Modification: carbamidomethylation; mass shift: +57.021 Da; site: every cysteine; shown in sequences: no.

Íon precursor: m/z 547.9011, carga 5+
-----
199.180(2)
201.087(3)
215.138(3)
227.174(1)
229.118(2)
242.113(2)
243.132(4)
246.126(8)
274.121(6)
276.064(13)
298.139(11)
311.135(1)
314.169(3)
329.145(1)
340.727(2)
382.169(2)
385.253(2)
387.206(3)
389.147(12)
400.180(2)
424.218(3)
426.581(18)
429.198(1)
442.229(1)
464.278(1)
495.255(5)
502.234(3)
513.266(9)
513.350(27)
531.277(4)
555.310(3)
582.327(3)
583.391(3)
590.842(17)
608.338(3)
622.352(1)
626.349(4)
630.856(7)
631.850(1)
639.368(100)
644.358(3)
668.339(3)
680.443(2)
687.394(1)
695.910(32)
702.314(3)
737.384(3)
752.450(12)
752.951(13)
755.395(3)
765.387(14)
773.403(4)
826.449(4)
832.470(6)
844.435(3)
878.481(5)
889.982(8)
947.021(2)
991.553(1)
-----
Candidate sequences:
- ASGTTLLEALDCILPPTRPTDKPLR, firm
Mods: only the fixed ones | Intensity explained: 83%
Explained peaks: {"int LL-28": 199.18, "int EA": 201.09, "int TL": 215.14, "int LL": 227.17, "int LD": 229.12, "int LE": 243.13, "int CI-28": 246.13, "int CI": 274.12, "int DC": 276.06, "int LEA": 314.17, "y3": 385.25, "int CIL": 387.21, "int LDC": 389.15, "b5-18": 400.18, "y11^3": 426.58, "int EALD": 429.20, "int PTDK": 442.23, "y12^3": 464.28, "int LDCI": 502.23, "b6-18": 513.27, "y4": 513.35, "b6": 531.28, "y14^3": 555.31, "y10-17^2": 582.33, "y10^2": 590.84, "b7-18": 626.35, "y11-17^2": 630.86, "y11^2": 639.37, "b7": 644.36, "int PTRPTD": 668.34, "y12-17^2": 687.39, "y12^2": 695.91, "y13^2": 752.45, "y13^2 isotope": 752.95, "b8-18": 755.40, "b8": 773.40, "y14^2": 832.47, "b9": 844.44, "y15^2": 889.98}

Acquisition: Species sampled: Homo sapiens. The sample: strain: K562; treatment: none (nuclear proteome); extract: nuclear extract, FASP digest; method: label-free, SAX fractionation; fraction: SAX pH 6. Fragmentation type: HCD.